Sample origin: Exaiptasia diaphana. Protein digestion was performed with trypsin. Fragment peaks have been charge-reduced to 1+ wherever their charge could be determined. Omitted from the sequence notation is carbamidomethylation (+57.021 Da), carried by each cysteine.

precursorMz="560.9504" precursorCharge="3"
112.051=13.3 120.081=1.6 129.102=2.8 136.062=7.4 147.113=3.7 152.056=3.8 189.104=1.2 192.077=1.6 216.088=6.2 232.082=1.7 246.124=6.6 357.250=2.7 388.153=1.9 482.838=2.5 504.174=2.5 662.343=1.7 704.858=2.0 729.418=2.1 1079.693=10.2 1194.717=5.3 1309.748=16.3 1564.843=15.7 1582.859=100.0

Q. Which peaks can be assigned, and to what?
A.
120.081 → F immonium
129.102 → y1-H2O
147.113 → y1
357.250 → y3
388.153 → b7-H3PO4++
482.838 → y8++
504.174 → b5-H3PO4
662.343 → b12-H3PO4++
1079.693 → y9
1194.717 → y10
1309.748 → y11

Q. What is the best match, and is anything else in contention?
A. GS[Phospho]FDDDRPIKLPIK, probability 0.99